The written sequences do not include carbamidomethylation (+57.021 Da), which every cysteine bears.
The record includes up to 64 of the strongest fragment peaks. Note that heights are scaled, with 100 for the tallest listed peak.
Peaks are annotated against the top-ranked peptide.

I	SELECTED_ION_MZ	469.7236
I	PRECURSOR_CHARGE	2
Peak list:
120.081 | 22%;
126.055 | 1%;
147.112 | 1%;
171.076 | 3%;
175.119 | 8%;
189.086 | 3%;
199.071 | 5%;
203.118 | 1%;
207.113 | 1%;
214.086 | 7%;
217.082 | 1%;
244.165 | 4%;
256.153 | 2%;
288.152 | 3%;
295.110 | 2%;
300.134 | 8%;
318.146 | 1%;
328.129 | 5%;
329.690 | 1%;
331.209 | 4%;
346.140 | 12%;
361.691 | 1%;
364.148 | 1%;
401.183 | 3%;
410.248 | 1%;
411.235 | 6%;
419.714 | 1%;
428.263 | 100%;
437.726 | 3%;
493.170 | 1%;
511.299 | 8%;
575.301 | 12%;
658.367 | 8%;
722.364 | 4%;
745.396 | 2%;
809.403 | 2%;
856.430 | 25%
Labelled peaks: 428.263 y4, 120.081 imm. F, 346.140 b3-H2O, 575.301 y5, 175.119 y1, 658.367 y6-CH4SO, 511.299 y5-CH4SO, 411.235 y4-NH3, 199.071 b2-H2O, 722.364 y6, 331.209 y3, 189.086 a2, 288.152 y5++, 401.183 M[Oxidation]PGV internal, 437.726 prec-CH4SO++, 295.110 FM[Oxidation] internal, 256.153 y5-CH4SO++, 809.403 y7, 745.396 y7-CH4SO, 217.082 b2, 364.148 b3, 493.170 b4-H2O, 361.691 y6++, 329.690 y6-CH4SO++
Proposed peptide: ESFM[Oxidation]PGVR
How sure: 99%
Molecular formula: C40H63N11O13S
Intensity explained: 78%
Bonds covered: 6 of 7
Organism: Trichoplusia ni
Residues whose order the peaks leave open: G6-V7

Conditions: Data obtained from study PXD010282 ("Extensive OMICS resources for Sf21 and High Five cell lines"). Organisms in this study: Spodoptera frugiperda and Trichoplusia ni. Recorded for this sample: strain: High Five; material: cells; extract: tryptic peptides, high pH reversed-phase prefractionated; method: MaxQuant Andromeda peak list, HCD FTMS. The digestion used trypsin. Charge deconvolution was applied to those fragments whose charge was readable.